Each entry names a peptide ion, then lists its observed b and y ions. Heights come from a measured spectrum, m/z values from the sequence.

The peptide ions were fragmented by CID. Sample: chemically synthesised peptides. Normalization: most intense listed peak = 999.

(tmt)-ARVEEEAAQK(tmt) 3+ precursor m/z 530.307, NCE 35
• 229.158/50 b2++
• 252.671/20 y2++
• 278.692/20 b3++
• 288.189/40 y3++
• 301.207/80 b1
• 323.708/40 y4++
• 343.213/210 b4++
• 376.276/809 y1
• 388.229/40 y5++
• 407.735/320 b5++
• 452.750/190 y6++
• 457.308/120 b2
• 472.256/579 b6++
• 504.334/549 y2
• 507.775/999 b7++
• 543.293/240 b8++
• 556.377/30 b3
• 566.806/90 y8++
• 575.371/270 y3
• 607.322/330 b9++
• 644.857/50 y9++
• 646.409/370 y4
• 685.419/110 b4
• 775.451/130 y5
• 814.462/20 b5
• 904.494/130 y6
• 943.505/40 b6
• 1014.542/40 b7
• 1085.579/40 b8
• 1213.637/20 b9

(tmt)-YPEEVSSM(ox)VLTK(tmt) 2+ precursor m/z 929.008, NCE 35
• 376.276/193 y1
• 393.234/638 b1
• 462.275/36 y6++
• 477.323/265 y2
• 490.286/36 b2
• 555.326/120 y8++
• 590.407/385 y3
• 619.329/217 b3
• 684.368/169 y10++
• 689.476/180 y4
• 732.894/241 y11++
• 748.371/590 b4
• 836.511/144 y5
• 847.440/999 b5
• 934.472/84 b6
• 1010.575/265 y7
• 1021.504/120 b7
• 1109.644/169 y8
• 1168.539/144 b8
• 1238.686/144 y9
• 1267.608/132 b9
• 1367.729/36 y10
• 1380.692/120 b10
• 1464.782/602 y11
• 1481.740/96 b11

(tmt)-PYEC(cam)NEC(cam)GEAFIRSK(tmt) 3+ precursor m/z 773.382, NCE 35
• 366.750/28 y4++
• 376.276/208 y1
• 440.284/28 y5++
• 463.308/222 y2
• 475.803/999 y6++
• 490.286/111 b2
• 568.835/83 y8++
• 619.409/305 y3
• 648.850/583 y9++
• 713.372/125 y10++
• 732.493/153 y4
• 779.360/69 b4
• 850.408/416 y12++
• 879.561/42 y5
• 893.402/83 b5
• 914.930/153 y13++
• 928.419/111 b13++
• 950.598/42 y6
• 971.935/28 b14++
• 996.461/83 y14++
• 1022.445/264 b6
• 1079.641/14 y7
• 1136.662/28 y8
• 1182.476/69 b7
• 1239.497/28 b8
• 1296.693/28 y9
• 1368.540/194 b9
• 1439.577/42 b10
• 1586.645/14 b11
• 1699.809/28 y12

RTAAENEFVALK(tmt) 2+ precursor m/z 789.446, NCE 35
• 322.162/10 b6++
• 329.193/20 b3
• 376.276/330 y1
• 386.683/20 b7++
• 400.230/30 b4
• 489.360/639 y2
• 525.313/20 y7++
• 529.273/80 b5
• 545.270/100 b10++
• 560.397/190 y3
• 589.835/20 y8++
• 601.812/999 b11++
• 625.353/20 y9++
• 643.316/30 b6
• 659.465/60 y4
• 711.396/190 y11++
• 772.358/619 b7
• 806.534/10 y5
• 919.427/30 b8
• 935.576/10 y6
• 1018.495/20 b9
• 1049.619/100 y7
• 1089.532/210 b10
• 1202.616/100 b11
• 1421.784/250 y11

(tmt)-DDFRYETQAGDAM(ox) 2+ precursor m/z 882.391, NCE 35
• 345.197/139 b1
• 460.224/139 b2
• 642.807/55 b8++
• 678.325/55 b9++
• 763.394/28 b4
• 764.349/999 b11++
• 799.868/166 b12++
• 838.325/83 y8
• 1055.500/28 b6
• 1304.558/111 y11
• 1355.643/83 b9
• 1419.584/83 y12

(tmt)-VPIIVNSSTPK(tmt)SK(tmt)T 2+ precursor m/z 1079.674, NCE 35
• 329.239/70 b1
• 426.291/20 b2
• 539.375/50 b3
• 564.355/30 y3
• 603.877/20 y7++
• 652.460/90 b4
• 704.414/40 y9++
• 751.528/100 b5
• 753.948/50 y10++
• 798.000/20 b11++
• 810.490/20 y11++
• 841.516/20 b12++
• 865.571/80 b6
• 867.032/10 y12++
• 915.559/999 y13++
• 921.613/20 y4
• 952.603/40 b7
• 1018.666/340 y5
• 1020.145/240 b13++
• 1039.635/70 b8
• 1119.714/60 y6
• 1140.683/70 b9
• 1206.746/70 y7
• 1293.778/60 y8
• 1407.821/160 y9
• 1506.889/100 y10
• 1594.993/10 b11
• 1619.973/50 y11
• 1830.110/250 y13

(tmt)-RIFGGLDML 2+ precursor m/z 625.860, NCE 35
• 437.279/20 b6++
• 494.793/999 b7++
• 560.313/170 b8++
• 873.551/20 b6
• 988.578/30 b7

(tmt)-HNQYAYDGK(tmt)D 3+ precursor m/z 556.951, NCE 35
• 305.169/428 b3++
• 367.229/48 b1
• 386.701/761 b4++
• 413.711/190 y5++
• 422.219/999 b5++
• 449.229/95 y6++
• 481.272/48 b2
• 491.303/95 y2
• 503.751/618 b6++
• 530.761/190 y7++
• 548.324/523 y3
• 589.775/48 b8++
• 609.331/190 b3
• 663.351/666 y4
• 772.394/95 b4
• 826.414/476 y5
• 843.431/238 b5
• 897.452/143 y6

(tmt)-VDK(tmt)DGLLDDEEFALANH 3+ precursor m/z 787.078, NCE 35
• 270.120/40 y2
• 329.239/20 b1
• 341.157/40 y3
• 401.198/10 y7++
• 444.266/90 b2
• 454.241/40 y4
• 458.779/310 b4++
• 465.719/20 y8++
• 487.290/30 b5++
• 523.233/10 y9++
• 525.278/30 y5
• 543.832/80 b6++
• 580.746/20 y10++
• 600.374/200 b7++
• 637.288/20 y11++
• 657.887/549 b8++
• 672.346/90 y6
• 693.830/60 y12++
• 715.401/400 b9++
• 722.341/110 y13++
• 779.855/10 y14++
• 801.523/30 b3
• 844.443/340 b11++
• 916.550/130 b4
• 917.977/350 b12++
• 930.432/100 y8
• 953.496/679 b13++
• 958.484/30 y15++
• 973.572/60 b5
• 1010.038/490 b14++
• 1015.997/60 y16++
• 1045.458/410 y9
• 1086.656/60 b6
• 1102.578/999 b16++
• 1160.485/50 y10
• 1199.740/40 b7
• 1273.570/20 y11
• 1314.767/20 b8
• 1429.794/10 b9
• 1443.675/50 y13

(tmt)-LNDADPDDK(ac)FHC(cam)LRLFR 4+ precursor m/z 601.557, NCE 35
• 343.254/10 b1
• 432.747/10 y6++
• 440.245/20 y9+++
• 457.297/10 b2
• 478.587/50 y10+++
• 501.277/20 y7++
• 549.280/999 y12+++
• 572.324/100 b3
• 574.811/50 y8++
• 587.623/60 y13+++
• 643.361/50 b4
• 659.864/40 y9++
• 717.377/70 y10++
• 758.388/280 b5
• 774.891/40 y11++
• 823.417/310 y12++
• 880.930/50 y13++
• 970.468/10 b7

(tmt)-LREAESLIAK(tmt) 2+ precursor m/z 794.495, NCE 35
• 343.254/100 b1
• 376.276/390 y1
• 447.313/440 y2
• 458.258/40 b6++
• 499.355/90 b2
• 514.801/80 b7++
• 545.321/10 y8++
• 560.397/190 y3
• 571.343/80 b8++
• 606.861/50 b9++
• 623.372/100 y9++
• 628.398/140 b3
• 673.481/150 y4
• 699.435/100 b4
• 760.513/999 y5
• 828.478/509 b5
• 889.556/60 y6
• 915.510/50 b6
• 960.593/160 y7
• 1028.594/150 b7
• 1089.635/190 y8
• 1141.678/300 b8
• 1212.715/350 b9
• 1245.736/60 y9

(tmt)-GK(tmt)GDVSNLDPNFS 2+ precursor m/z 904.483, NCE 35
• 464.214/50 y4
• 558.824/40 b7++
• 615.366/20 b8++
• 672.880/999 b9++
• 721.406/20 b10++
• 778.428/80 b11++
• 816.498/60 b4
• 851.962/130 b12++
• 1116.641/10 b7
• 1229.725/30 b8
• 1344.752/140 b9